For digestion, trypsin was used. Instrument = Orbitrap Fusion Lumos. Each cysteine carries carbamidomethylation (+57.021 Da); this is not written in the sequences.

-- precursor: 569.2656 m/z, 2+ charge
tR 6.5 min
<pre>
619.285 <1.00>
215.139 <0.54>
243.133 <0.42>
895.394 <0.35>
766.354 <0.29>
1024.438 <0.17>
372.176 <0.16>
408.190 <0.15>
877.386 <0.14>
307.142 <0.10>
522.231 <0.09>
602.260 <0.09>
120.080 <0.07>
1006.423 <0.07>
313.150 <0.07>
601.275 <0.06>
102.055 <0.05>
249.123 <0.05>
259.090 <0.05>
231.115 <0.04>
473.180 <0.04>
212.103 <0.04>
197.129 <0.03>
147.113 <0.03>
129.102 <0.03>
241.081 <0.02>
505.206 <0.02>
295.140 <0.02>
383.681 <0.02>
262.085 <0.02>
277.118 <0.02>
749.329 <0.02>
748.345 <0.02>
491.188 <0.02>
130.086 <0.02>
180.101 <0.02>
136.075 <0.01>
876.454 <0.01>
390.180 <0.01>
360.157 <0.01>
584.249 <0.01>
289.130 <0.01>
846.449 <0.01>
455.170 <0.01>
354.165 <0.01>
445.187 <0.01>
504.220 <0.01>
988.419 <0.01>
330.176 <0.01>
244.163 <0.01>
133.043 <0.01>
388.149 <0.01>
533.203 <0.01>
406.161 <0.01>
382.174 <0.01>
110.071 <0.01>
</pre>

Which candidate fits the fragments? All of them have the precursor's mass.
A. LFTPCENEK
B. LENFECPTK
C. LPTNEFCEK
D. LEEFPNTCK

D: LEEFPNTCK.

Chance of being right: 0.99
Peak annotations: Imm-E 102.055, Imm-F 120.080, y1-H2O 129.102, y1-NH3 130.086, Imm-C(cam) 133.043, y1 147.113, int(PN) 212.103, a2 215.139, int(EE-H2O) 241.081, b2 243.133, int(EF-CO) 249.123, int(EE) 259.090, int(TC) 262.085, int(EF) 277.118, y2-H2O 289.130, int(PNT-H2O) 295.140, y2 307.142, int(PNT) 313.150, b3-H2O 354.165, b3 372.176, y6++ 383.681, int(EEF-H2O) 388.149, y3-H2O 390.180, int(EEF) 406.161, y3 408.190, int(PNTC) 473.180, y4-H2O 504.220, y4-NH3 505.206, y4 522.231, y5-H2O 601.275, y5-NH3 602.260, y5 619.285, y6-H2O 748.345, y6-NH3 749.329, y6 766.354, y7-H2O 877.386, y7 895.394, y8-H2O 1006.423, y8 1024.438